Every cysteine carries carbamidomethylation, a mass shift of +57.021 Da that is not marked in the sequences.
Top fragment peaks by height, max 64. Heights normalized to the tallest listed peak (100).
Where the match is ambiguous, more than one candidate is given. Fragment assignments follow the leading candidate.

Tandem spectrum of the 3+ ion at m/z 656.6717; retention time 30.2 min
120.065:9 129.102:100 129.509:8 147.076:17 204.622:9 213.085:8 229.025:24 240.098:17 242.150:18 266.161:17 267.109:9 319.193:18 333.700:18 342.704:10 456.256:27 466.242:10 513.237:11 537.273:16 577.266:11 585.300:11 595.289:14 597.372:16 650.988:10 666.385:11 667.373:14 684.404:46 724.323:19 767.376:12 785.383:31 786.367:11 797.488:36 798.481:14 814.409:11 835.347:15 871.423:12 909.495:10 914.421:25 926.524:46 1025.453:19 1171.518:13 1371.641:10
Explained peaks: 120.065 y1, 319.193 y3, 456.256 y4, 585.300 y5, 785.383 y7, 914.421 y8, 1171.518 y10, 1371.641 y12, 597.372 b5, 684.404 b6, 342.704 b6 2+, 797.488 b7, 926.524 b8, 767.376 y7-H2O, 1025.453 y9-NH3, 513.237 y9-NH3 2+, 577.266 y10-H2O 2+, 666.385 b6-H2O, 667.373 b6-NH3, 333.700 b6-H2O 2+, 909.495 b8-NH3, 650.988 p-NH3 3+, 242.150 int IQ, 266.161 int HK, 267.109 int EH, 466.242 int AEHK
Match: KVIQQSLEQEEAEHKAT, probability 0.99
PTMs: none
Theoretical neutral mass: 1966.9960 Da
Explained intensity: 61%
Cleavages seen: 10 of 16
Source protein: Rho-associated protein kinase 2 (ROCK2, O75116)
Order not shown by the fragments: K1-Q5, E11-A12, K15-A16

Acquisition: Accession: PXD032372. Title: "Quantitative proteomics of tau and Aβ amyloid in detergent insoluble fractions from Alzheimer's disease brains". Sample: Homo sapiens. 1% sarkosyl extraction of frontal cortex, 100,000g pellet, trypsin or Lys-N digestion, stable isotope labelled standards, label-free LC-MS/MS on Orbitrap. For digestion, Lys-N was used. Instrument: Orbitrap Eclipse (fragmentation by HCD).